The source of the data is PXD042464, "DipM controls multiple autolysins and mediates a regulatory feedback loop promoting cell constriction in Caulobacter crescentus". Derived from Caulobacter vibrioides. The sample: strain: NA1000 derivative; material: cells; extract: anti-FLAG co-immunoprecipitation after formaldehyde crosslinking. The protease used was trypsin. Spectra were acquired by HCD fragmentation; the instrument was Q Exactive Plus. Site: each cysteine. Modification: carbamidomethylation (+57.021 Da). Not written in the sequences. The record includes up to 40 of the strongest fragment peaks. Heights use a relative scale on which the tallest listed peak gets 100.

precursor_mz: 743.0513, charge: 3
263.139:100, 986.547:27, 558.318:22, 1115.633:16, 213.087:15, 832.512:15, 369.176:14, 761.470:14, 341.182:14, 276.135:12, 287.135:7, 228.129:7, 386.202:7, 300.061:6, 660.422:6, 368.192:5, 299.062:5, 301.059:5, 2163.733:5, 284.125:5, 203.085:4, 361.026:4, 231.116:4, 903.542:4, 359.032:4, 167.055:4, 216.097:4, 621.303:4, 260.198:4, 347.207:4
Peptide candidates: {"AGFVTYVMAGDPDAATTLSVLK": 0.90}
Modified residues: none
Elemental formula: C100H159N23O32S
Precursor mass error: +3.5 ppm
Backbone bonds with an ion: 7 of 21
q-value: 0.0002
Protein: Tryptophan synthase alpha chain (trpA, B8H661)
Residues: 19-40
Protein's organism: Caulobacter vibrioides
Fragment annotation:
263.139:100 = unknown, 986.547:27 = unknown, 558.318:22 = y11 2+, 1115.633:16 = y11, 213.087:15 = unknown, 832.512:15 = y8, 369.176:14 = unknown, 761.470:14 = y7, 341.182:14 = unknown, 276.135:12 = b3, 287.135:7 = unknown, 228.129:7 = unknown, 386.202:7 = unknown, 300.061:6 = unknown, 660.422:6 = y6, 368.192:5 = unknown, 299.062:5 = unknown, 301.059:5 = unknown, 2163.733:5 = unknown, 284.125:5 = internal PDA, 203.085:4 = unknown, 361.026:4 = unknown, 231.116:4 = unknown, 903.542:4 = y9, 359.032:4 = unknown, 167.055:4 = unknown, 216.097:4 = unknown, 621.303:4 = b6-H2O, 260.198:4 = y2, 347.207:4 = unknown